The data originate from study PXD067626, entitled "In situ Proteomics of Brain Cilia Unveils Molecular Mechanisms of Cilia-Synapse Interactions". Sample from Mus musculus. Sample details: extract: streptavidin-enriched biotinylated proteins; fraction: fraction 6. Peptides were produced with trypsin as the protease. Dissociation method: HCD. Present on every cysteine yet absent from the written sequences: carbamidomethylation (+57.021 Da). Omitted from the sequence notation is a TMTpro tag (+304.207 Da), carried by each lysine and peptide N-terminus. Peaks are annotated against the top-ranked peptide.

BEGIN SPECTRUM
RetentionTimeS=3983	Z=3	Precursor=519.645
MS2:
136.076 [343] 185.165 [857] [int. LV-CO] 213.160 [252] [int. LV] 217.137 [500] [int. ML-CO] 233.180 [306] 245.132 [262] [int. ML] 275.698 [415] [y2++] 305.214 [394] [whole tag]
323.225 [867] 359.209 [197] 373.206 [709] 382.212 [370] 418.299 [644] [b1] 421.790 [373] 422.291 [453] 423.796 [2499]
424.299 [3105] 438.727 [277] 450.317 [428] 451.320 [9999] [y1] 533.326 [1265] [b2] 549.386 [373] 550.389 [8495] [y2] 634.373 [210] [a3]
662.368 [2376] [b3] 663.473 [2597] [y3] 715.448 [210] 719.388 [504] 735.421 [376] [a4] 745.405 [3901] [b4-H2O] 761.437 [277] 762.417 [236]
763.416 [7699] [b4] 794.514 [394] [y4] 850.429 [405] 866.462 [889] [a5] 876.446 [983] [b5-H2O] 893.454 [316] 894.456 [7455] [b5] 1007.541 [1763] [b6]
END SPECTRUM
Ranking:
#1 LDETMLVK: secure
Molecular formula: C57[13C]14H123N11[15N]4O20S
Calculated mass: 1555.9141 Da
Explained intensity: 81%
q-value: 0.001
Source protein: Neurofibromin (Nf1, Q04690)
Protein positions: 104-111
Organism: Mus musculus
Residues whose order the peaks leave open: none